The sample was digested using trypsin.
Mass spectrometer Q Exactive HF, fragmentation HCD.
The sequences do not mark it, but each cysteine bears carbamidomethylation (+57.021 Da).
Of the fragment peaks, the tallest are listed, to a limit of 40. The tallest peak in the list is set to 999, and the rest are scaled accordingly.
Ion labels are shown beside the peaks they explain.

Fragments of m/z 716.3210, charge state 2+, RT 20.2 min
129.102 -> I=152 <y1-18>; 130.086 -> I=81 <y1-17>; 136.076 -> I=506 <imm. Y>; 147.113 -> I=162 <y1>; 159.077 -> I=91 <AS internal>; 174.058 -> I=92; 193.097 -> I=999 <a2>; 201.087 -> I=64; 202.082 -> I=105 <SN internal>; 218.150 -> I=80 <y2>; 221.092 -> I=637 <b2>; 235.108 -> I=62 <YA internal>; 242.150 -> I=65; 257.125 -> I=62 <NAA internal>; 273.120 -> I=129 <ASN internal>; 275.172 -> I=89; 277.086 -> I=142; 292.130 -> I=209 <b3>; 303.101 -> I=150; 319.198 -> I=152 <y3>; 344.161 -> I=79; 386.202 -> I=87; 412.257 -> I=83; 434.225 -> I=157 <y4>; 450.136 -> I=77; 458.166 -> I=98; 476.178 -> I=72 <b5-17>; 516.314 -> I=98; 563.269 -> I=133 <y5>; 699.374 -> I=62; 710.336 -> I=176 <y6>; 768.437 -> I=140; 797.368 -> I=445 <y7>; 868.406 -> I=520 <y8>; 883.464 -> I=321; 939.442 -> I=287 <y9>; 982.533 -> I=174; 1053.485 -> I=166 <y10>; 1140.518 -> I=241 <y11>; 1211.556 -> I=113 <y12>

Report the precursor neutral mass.
1430.627 Da, i.e. (m/z − 1.00728) × 2.

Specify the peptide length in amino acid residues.
14 residues.

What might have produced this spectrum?
#1 GYASNAASFEDTAK [0.99]

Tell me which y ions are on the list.
y1, y2, y3, y4, y5, y6, y7, y8, y9, y10, y11 and y12.

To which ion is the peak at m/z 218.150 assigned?
m/z 218.150, ion y2, the last 2 residues (AK), charge 1+.

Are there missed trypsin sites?
No missed sites.